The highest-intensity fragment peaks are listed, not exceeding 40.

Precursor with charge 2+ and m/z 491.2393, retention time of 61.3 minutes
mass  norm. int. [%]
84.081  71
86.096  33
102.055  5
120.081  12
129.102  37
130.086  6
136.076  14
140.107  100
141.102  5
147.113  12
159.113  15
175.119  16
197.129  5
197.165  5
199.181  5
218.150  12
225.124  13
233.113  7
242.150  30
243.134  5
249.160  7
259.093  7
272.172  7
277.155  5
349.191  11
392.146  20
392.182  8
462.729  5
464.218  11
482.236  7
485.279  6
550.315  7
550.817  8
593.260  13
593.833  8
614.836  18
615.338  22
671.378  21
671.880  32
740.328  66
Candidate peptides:
1. GK(+56.03)FEDMAK [0.90]
PTMs: propionylation on K2
Molecular formula: C43H68N10O14S
Mass error: +0.3 ppm
Bond coverage: 7 of 7
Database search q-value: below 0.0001
Ion assignments: 84.08: K-NH3 immonium | 102.06: E immonium | 120.08: F immonium | 129.10: y(1)-H2O | 130.09: y(1)-NH3 | 147.11: y(1) | 218.15: y(2) | 225.12: b(2)-NH3 | 242.15: b(2) | 349.19: y(3) | 392.15: int FED | 462.73: y(7)++ | 464.22: y(4) | 482.24: prec-H2O++ | 593.26: y(5) | 740.33: y(6)

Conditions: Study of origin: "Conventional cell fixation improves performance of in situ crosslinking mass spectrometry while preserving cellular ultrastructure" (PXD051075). Species in the dataset: Escherichia coli and Homo sapiens. The sample: strain: A549; material: cells; treatment: no fixation; dose: 1 mM labeling reagent; time: 30 min labeling; medium: Ham's F-12K with 10% FBS. The proteins underwent trypsin digestion. Run on Orbitrap Eclipse, fragmented with HCD.